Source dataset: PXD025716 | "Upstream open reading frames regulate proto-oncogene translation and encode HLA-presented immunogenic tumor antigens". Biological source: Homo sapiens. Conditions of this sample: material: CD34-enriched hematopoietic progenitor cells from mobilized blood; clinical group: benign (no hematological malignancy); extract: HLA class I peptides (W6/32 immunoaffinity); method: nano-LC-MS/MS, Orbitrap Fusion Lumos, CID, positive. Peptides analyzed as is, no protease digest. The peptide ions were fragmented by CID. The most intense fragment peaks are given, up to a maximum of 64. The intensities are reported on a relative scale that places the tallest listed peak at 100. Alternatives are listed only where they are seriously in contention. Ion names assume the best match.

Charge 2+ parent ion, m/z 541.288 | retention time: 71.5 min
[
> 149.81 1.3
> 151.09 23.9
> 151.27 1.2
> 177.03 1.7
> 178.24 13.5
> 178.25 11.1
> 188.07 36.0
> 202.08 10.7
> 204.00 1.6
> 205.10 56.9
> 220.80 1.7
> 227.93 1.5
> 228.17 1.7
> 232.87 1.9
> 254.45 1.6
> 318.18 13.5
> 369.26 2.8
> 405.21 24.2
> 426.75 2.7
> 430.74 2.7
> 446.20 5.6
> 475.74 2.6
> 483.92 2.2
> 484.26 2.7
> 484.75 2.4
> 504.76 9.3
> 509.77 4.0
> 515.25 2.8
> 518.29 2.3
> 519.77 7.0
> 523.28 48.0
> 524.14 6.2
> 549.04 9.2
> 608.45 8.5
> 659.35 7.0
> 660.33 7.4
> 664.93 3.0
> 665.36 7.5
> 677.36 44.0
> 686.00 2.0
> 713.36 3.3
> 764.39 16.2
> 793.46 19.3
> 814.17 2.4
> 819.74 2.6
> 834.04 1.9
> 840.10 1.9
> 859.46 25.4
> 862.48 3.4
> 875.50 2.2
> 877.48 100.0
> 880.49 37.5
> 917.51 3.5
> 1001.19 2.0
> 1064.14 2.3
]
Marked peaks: [(202.08, "b2"), (205.10, "y1"), (318.18, "y2"), (405.21, "y3"), (518.29, "y4"), (659.35, "b6-H2O"), (660.33, "b6-NH3"), (665.36, "y5"), (677.36, "b6"), (764.39, "b7"), (793.46, "y6"), (859.46, "b8-H2O"), (862.48, "y7-H2O"), (877.48, "b8"), (880.49, "y7")]
Suggested sequence: NSSKFISLW (confident, 99%)
Chemical formula: C51H76N12O14 | Calculated mass: 1080.5604 Da | Share of listed intensity explained: 61% | Bond coverage: 7 of 8 | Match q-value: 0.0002 | Taxon: Homo sapiens | Stretches of unproven order: N1-S2